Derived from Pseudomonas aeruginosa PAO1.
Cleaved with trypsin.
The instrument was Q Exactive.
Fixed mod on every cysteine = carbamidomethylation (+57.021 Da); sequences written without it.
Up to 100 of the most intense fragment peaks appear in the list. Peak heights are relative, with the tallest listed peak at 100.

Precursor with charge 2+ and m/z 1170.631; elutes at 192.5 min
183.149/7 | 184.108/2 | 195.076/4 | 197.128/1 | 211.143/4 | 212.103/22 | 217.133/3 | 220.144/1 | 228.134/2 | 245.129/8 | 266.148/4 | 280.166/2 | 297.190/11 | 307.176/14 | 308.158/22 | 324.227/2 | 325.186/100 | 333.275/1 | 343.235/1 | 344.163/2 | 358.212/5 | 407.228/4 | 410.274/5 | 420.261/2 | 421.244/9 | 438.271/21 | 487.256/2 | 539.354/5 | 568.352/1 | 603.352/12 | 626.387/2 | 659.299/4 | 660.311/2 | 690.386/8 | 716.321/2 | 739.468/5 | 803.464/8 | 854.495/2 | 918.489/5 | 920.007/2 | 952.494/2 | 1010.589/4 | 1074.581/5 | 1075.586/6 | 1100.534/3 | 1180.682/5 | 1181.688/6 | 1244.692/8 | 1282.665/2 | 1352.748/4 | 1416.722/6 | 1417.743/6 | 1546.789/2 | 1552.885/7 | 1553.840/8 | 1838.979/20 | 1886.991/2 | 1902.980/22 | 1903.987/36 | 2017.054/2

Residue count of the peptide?
Peptide length = 22 residues.

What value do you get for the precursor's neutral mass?
2339.247 Da, where the mass equals 2 times (m/z − 1.00728).

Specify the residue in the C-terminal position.
K (lysine).

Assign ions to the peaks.
- 407.228: y3+ +M[+15.9949]IK
- 603.352: y5+ +PV
- 690.386: y6+ +S
- 803.464: y7+ +I
- 918.489: y8+ +D
- 1074.581: y10+ +GV
- 1244.692: y12+ +GI
- 1416.722: y14+ +GD
- 1902.980: y18+
- 212.103: b2+ +NP
- 325.186: b3+ +I
- 438.271: b4+ +I
- 343.235: y3-CH4SO+
- 539.354: y5-CH4SO+
- 626.387: y6-CH4SO+
- 739.468: y7-CH4SO+
- 854.495: y8-CH4SO+
- 1010.589: y10-CH4SO+
- 1180.682: y12-CH4SO+
- 1838.979: y18-CH4SO+
- 195.076: b2-NH3+
- 307.176: b3-H2O+
- 308.158: b3-NH3+
- 420.261: b4-H2O+
- 421.244: b4-NH3+
- 2017.054: b20-CH4SO+
- 184.108: a2+
- 297.190: a3+
- 410.274: a4+
- 183.149: int(PI-CO)
- 197.128: int(PV)
- 211.143: int(PI)
- 217.133: int(PF-CO)
- 228.134: int(GIG)
- 245.129: int(PF)
- 324.227: int(PII)
- 344.163: int(PVM[+15.9949])
- 358.212: int(IPF)
- 487.256: int(PFIE)
- 659.299: int(PFIEGD)
- 1075.586: y10+ M+1
- 1181.688: y12-CH4SO+ M+1
- 1903.987: y18+ M+1

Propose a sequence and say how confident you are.
NPIIPFIEGDGIGVDISPVM[+15.9949]IK
Assignment confidence: confident
Other possibilities: none close